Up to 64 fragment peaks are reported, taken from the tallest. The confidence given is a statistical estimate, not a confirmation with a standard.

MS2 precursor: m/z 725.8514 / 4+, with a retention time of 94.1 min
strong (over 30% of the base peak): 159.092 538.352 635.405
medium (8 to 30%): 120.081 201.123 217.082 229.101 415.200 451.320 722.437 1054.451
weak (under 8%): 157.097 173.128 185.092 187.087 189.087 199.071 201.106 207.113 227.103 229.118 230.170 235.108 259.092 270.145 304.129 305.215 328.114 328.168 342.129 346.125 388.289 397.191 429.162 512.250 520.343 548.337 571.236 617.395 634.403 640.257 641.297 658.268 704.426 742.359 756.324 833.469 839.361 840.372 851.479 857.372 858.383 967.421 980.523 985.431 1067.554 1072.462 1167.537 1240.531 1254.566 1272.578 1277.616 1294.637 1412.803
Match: DLWPMVSPEDTQSLSFSEESPSK[TMTpro] - 0.99
Mods: a TMTpro tag on K23; Molecular formula: C121[13C]7H195N27[15N]2O45S; Monoisotopic mass: 2899.3758 Da; Error: +0.2 ppm; Intensity explained: 83%; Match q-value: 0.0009; Order not fixed by the main ion series: D1-L2, M5-V6, S7-F16
Peak labels: 635.405 = y3, 159.092 = Imm-W, 538.352 = y2, 722.437 = y4, 451.320 = y1, 120.081 = Imm-F, 201.123 = a2, 415.200 = b3, 229.101 = internal-PM, 217.082 = internal-DT, 328.168 = internal-PMV, 851.479 = y5, 157.097 = internal-SP-CO, 185.092 = internal-SP, 346.125 = internal-EDT, 201.106 = internal-PM-CO, 342.129 = internal-PED, 1067.554 = y7, 199.071 = internal-DT-H2O, 658.268 = internal-PEDTQS, 229.118 = b2, 207.113 = internal-SF-CO, 571.236 = internal-PEDTQ, 833.469 = y5-H2O, 742.359 = b6, 397.191 = b3-H2O, 520.343 = y2-H2O, 235.108 = internal-SF, 512.250 = b4, 328.114 = internal-EDT-H2O, 189.087 = internal-DT-CO, 617.395 = y3-H2O, 429.162 = internal-SPED, 305.215 = intact tag, 259.092 = internal-EE, 641.297 = internal-PMVSPE, 980.523 = y6, 704.426 = y4-H2O, 227.103 = internal-PE

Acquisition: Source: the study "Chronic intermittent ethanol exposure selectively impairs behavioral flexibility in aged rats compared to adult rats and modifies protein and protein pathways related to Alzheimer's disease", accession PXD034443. The sample was obtained from Rattus norvegicus. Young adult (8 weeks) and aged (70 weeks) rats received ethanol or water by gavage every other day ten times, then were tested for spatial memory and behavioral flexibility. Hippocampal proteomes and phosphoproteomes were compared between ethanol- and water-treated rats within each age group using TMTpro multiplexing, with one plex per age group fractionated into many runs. Experimental condition: material: hippocampus; time: young adult (8 weeks old at start); tmt mix: ethanol gavage and water gavage rats; fraction: 15. Proteolysis: trypsin. Run on Q Exactive HF.